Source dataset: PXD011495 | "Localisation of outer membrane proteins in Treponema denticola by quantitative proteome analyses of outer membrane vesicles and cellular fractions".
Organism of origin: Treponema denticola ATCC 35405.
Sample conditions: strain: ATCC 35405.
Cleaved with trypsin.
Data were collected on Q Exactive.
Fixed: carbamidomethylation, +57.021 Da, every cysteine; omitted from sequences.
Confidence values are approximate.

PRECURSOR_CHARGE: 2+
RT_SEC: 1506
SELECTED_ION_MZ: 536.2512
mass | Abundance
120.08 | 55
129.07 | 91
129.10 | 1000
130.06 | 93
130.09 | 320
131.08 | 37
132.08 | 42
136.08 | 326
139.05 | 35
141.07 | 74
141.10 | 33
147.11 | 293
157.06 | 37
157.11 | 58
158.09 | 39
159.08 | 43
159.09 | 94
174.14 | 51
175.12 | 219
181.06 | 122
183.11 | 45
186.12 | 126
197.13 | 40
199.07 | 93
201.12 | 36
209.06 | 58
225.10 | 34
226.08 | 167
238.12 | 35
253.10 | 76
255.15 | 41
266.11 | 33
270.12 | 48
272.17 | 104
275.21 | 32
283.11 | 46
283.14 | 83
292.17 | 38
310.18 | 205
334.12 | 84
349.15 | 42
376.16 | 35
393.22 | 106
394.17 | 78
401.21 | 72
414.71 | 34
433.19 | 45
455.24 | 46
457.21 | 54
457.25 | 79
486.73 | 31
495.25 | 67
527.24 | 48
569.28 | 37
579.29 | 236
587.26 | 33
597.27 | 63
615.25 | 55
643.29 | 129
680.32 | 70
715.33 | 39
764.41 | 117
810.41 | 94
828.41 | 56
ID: ENGKWM(ox)YK
Chance of being right: 0.99
PTMs: oxidation on M6
Theoretical neutral mass: 1070.4855 Da
Intensity explained: 52%
Backbone bonds with an ion: 5 of 7
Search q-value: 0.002
Taxon: Treponema denticola
Precursor neutral mass: 1070.488 Da
Annotated peaks:
* 129.10 = y(1)-H2O
* 136.08 = immonium Y
* 130.09 = y(1)-NH3
* 147.11 = y(1)
* 579.29 = y(4)-CH4SO
* 310.18 = y(2)
* 226.08 = b(2)-H2O
* 643.29 = y(4)
* 764.41 = y(6)-CH4SO
* 159.09 = immonium W
* 597.27 = b(5)-H2O
* 828.41 = y(6)
* 457.21 = y(3)
* 527.24 = prec-H2O++
* 292.17 = y(2)-H2O
* 414.71 = y(6)++